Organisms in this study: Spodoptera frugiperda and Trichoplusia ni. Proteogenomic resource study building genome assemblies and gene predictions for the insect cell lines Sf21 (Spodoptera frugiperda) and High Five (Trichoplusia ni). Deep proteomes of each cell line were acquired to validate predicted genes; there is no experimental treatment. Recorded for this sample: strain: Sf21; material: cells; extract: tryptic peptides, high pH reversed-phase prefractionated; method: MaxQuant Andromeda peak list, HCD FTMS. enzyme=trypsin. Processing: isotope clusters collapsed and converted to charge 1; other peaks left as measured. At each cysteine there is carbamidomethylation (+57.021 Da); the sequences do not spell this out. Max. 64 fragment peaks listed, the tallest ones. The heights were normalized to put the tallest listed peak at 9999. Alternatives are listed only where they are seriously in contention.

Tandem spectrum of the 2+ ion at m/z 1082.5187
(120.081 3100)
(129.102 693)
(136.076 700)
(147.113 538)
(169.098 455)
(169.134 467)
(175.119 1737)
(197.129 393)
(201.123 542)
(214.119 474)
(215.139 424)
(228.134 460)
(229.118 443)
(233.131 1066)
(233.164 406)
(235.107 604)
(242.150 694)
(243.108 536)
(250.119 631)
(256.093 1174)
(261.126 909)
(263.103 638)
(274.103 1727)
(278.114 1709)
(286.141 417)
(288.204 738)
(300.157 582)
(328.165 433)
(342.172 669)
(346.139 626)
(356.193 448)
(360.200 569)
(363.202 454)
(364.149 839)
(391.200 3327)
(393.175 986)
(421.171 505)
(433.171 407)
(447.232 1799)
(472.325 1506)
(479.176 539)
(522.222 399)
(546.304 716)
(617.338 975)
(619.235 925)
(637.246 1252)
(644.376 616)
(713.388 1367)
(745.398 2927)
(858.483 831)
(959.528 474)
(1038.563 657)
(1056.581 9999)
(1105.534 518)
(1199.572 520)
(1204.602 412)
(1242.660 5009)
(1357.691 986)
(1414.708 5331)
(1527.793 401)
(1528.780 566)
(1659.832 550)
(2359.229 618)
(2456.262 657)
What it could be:
#1 ASDFTDIGDWPTLGAAVSGGAR (0.99)
Mass error: -0.2 ppm; Share of listed intensity explained: 67%; Cleavages seen: 16 of 21; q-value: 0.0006; Precursor neutral mass: 2163.023 Da; Stretches of unproven order: A1-D3, G14-A15, G19-A21
Fragment assignments: 175.12 y1 +R | 360.20 y4 +GGA | 447.23 y5 +S | 546.30 y6 +V | 617.34 y7 +A | 745.40 y9 +GA | 858.48 y10 +L | 959.53 y11 +T | 1056.58 y12 +P | 1242.66 y13 +W | 1357.69 y14 +D | 1414.71 y15 +G | 1527.79 y16 +I | 274.10 b3 +ASD | 421.17 b4 +F | 522.22 b5 +T | 637.25 b6 +D | 1038.56 y12-18 | 256.09 b3-18 | 619.24 b6-18 | 393.18 a4 | 197.13 internal TL-18 | 201.12 internal DI-28 | 215.14 internal TL | 229.12 internal DI | 235.11 internal DF-28 | 242.15 internal LGA | 263.10 internal DF | 286.14 internal DIG | 346.14 internal DFT-18 | 364.15 internal DFT | 479.18 internal DFTD | 120.08 F immonium